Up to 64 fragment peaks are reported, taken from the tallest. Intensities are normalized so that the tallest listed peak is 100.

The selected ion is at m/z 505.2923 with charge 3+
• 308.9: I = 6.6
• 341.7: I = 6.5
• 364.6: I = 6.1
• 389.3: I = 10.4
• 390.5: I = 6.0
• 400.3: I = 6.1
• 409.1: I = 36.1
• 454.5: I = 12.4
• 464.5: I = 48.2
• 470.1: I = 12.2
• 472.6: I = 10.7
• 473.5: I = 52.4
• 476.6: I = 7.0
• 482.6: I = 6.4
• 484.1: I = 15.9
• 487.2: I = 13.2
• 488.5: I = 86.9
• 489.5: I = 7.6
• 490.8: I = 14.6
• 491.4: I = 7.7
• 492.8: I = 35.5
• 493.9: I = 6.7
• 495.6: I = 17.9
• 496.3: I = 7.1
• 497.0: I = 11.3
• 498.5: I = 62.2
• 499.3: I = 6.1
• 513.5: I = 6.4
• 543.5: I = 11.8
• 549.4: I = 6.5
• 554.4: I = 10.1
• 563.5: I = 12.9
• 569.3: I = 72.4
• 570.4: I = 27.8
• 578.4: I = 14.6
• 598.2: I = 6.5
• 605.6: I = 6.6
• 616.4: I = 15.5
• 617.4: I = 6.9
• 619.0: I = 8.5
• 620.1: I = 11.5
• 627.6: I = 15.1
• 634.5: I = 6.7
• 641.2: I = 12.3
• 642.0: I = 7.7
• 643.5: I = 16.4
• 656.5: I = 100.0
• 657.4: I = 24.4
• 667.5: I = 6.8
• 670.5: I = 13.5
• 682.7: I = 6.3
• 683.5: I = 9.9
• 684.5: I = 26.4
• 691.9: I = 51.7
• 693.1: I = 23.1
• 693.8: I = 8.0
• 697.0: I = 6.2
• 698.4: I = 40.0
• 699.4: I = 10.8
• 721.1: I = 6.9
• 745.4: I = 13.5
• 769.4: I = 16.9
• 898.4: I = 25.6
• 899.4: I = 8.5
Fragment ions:
389.3  y3 +LEK
488.5  y4 +V
616.4  y5 +K
745.4  y6 +E
409.1  y7²⁺ +A
473.5  y8²⁺ +E
569.3  b5
698.4  b6 +E
769.4  b7 +A
898.4  b8 +E
563.5  b10²⁺ +KV
620.1  b11²⁺ +L
684.5  b12²⁺ +E
554.4  b10-H2O²⁺
489.5  y4 M+1
570.4  b5 M+1
617.4  y5 M+1
699.4  b6 M+1
899.4  b8 M+1
Match: RLALDEAEKVLEK
Conf.: 0.99
Chemical formula: C66H116N18O22
Error: +2.6 ppm
Explained intensity: 41%
Source protein: Alpha-actinin, sarcomeric (BEMITA_LOCUS5431, A0A9P0A885)
Position in protein: 274-286
Taxon: Bemisia tabaci
Precursor neutral mass: 1512.855 Da
Stretches of unproven order: R1-D5

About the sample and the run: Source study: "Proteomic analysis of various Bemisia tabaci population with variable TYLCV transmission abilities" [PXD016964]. The analysed material came from Bemisia tabaci. Experimental condition: material: whole adult insects; medium: cotton seedlings. The digestion used trypsin. The peptides were measured on LTQ Orbitrap Velos. Low-resolution MS/MS; allow 0.5 m/z on fragment masses.